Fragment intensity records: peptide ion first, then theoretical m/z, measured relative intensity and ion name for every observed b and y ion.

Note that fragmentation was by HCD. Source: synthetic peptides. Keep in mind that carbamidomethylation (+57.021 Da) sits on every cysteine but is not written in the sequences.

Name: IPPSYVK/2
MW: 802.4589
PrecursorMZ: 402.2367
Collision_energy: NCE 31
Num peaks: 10
147.113 8 y1+
211.144 11 b2+
246.181 5 y2+
297.168 11 y5++
345.695 100 y6++
409.245 7 y3+
496.277 8 y4+
558.292 11 b5+
593.329 97 y5+
690.382 36 y6+

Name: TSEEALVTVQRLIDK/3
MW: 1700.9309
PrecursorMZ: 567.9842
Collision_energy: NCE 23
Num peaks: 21
147.113 2 y1+
189.087 26 b2+
262.140 1 y2+
318.130 2 b3+
375.224 1 y3+
386.737 1 y6++
436.272 1 y7++
447.172 3 b4+
486.795 5 y8++
518.209 1 b5+
536.330 9 y9++
592.872 11 y10++
628.390 21 y11++
631.293 1 b6+
692.912 30 y12++
730.362 1 b7+
757.433 100 y13++
772.468 1 y6+
800.949 29 y14++
972.584 1 y8+
1071.652 1 y9+

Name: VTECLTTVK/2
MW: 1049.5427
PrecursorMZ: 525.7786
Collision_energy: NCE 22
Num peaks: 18
147.113 10 y1+
201.123 66 b2+
246.181 4 y2+
330.166 3 b3+
347.229 11 y3+
361.199 1 y6++
425.721 20 y7++
448.277 16 y4+
476.244 43 y8++
490.197 3 b4+
561.361 11 y5+
603.281 3 b5+
704.328 3 b6+
721.391 32 y6+
805.376 1 b7+
850.434 100 y7+
904.444 1 b8+
951.482 40 y8+